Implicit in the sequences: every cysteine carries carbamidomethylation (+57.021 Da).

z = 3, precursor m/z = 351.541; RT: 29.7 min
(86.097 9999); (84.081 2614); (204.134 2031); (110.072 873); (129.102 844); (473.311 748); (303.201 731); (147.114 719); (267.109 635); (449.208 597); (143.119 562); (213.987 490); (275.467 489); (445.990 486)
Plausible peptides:
* HEVTIGLVGK, confident, 99%
Chemical formula: C47H81N13O14; Monoisotopic mass: 1051.6026 Da; Backbone bonds with an ion: 5 of 9; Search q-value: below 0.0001
Peak labels:
| m/z | ion |
|---|---|
| 84.08 | imm(K-17) |
| 86.10 | imm(L/I) |
| 110.07 | imm(H) |
| 129.10 | y(1)-18 |
| 147.11 | y(1) |
| 204.13 | y(2) |
| 267.11 | b(2) |
| 303.20 | y(3) |
| 449.21 | b(4)-18 |
| 473.31 | y(5) |

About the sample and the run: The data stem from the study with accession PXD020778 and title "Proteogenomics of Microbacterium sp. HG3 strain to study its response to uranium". Origin (species): Microbacterium sp. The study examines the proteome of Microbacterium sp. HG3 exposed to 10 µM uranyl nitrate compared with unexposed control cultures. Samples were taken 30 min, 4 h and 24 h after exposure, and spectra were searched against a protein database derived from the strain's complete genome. Sample details: strain: HG3. Digestion enzyme: trypsin. Mass spectrometer: Q Exactive HF.